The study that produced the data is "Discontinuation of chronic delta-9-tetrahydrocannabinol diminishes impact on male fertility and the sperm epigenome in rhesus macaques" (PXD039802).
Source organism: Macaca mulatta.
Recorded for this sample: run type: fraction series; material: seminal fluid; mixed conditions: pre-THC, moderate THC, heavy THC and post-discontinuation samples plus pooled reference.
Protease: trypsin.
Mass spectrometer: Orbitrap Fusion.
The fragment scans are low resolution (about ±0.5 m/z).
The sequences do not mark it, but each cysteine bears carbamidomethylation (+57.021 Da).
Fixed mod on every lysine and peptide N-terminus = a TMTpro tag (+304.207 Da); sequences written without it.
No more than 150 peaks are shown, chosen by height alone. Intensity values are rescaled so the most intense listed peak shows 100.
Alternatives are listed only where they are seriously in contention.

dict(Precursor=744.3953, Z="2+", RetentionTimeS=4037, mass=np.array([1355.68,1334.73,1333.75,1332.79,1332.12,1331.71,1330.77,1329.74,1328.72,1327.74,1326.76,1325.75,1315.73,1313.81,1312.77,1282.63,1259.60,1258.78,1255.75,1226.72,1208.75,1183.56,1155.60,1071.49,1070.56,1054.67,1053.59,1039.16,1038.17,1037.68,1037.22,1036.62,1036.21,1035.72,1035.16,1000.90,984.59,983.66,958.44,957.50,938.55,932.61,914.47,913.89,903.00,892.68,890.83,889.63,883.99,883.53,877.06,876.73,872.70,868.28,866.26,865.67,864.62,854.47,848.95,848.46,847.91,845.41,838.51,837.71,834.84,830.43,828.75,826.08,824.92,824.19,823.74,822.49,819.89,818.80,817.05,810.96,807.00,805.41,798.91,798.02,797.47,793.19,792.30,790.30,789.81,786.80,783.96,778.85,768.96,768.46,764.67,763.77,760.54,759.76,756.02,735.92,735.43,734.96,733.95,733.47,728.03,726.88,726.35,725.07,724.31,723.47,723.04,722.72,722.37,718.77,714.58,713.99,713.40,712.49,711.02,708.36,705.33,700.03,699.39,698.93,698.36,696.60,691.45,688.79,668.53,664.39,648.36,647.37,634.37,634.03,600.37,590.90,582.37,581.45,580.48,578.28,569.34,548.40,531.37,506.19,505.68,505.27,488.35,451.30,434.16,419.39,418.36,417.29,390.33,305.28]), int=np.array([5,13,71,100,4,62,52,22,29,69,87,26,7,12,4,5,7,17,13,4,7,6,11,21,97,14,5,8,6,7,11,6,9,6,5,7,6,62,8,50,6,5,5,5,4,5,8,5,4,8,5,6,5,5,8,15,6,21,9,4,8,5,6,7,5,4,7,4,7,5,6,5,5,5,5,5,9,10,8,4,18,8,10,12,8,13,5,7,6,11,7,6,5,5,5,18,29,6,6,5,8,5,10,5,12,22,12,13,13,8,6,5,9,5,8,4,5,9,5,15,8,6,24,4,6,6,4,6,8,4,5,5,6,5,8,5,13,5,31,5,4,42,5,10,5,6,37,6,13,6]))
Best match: LLCYEATASR
Probability: 0.99
Mods: only the fixed ones
Chemical formula: C58[13C]7H107N15[15N]2O20S
Source protein: LY6/PLAUR domain containing 4 (LYPD4, F6YWP4)
Observed mass: 1486.776 Da
Termini: one end was not made by the enzyme
Residues the ladder does not order: none
Peak identities:
  390.33 a1
  417.29 y4-NH3
  418.36 b1
  419.39 b1 iso1
  488.35 y5-NH3
  505.27 y5
  531.37 b2
  634.37 y6
  691.45 b3
  735.43 precursor-H2O²⁺
  797.47 y7
  854.47 b4
  957.50 y8
  958.44 y8 iso1
  983.66 b5
  984.59 b5 iso1
  1054.67 b6
  1070.56 y9
  1071.49 y9 iso1
  1155.60 b7
  1208.75 b8-H2O
  1226.72 b8
  1313.81 b9